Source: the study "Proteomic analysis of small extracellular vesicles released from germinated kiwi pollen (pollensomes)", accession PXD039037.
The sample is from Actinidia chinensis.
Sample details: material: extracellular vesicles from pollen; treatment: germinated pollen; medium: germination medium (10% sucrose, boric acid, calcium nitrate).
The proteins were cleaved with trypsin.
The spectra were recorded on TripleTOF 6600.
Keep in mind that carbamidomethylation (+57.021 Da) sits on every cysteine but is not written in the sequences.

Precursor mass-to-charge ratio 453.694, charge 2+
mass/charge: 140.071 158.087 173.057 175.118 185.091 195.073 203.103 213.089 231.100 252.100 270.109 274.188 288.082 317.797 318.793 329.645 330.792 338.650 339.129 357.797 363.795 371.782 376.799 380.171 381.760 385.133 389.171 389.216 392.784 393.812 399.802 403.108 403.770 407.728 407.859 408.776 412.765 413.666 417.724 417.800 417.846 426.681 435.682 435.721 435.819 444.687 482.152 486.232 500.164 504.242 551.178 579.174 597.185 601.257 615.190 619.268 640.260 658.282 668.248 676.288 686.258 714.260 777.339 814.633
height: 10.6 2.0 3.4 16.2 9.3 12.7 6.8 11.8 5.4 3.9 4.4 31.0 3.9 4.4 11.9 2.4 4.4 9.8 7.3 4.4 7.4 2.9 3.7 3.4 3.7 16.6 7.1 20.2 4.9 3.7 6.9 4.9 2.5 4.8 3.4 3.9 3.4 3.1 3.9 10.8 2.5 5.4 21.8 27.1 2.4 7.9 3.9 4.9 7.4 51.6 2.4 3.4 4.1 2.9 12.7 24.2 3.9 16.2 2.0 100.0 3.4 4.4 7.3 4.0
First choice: ETGDDDVR, secure
Modified residues: none; Theoretical neutral mass: 905.3727 Da; Explained intensity: 63%; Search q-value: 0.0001; From protein: Mannitol dehydrogenase (CEY00_Acc07936, A0A2R6RE09); Position in protein: 34-41; Organism: Actinidia chinensis; Measured neutral mass: 905.373 Da; Stretches of unproven order: none
Peak identities:
internal-GD: 173.06
y1: 175.12
a2: 203.10
b2-H2O: 213.09
b2: 231.10
b3-H2O: 270.11
y2: 274.19
internal-GDD: 288.08
y6-H2O^2: 329.65
y6^2: 338.65
y7-H2O^2: 380.17
b4-H2O: 385.13
y7^2: 389.17
y3: 389.22
internal-GDDD: 403.11
precursor-H2O^2: 444.69
y4-H2O: 486.23
b5-H2O: 500.16
y4: 504.24
y5-H2O: 601.26
b6-H2O: 615.19
y5: 619.27
y6-H2O: 658.28
y6: 676.29
b7-H2O: 714.26
y7: 777.34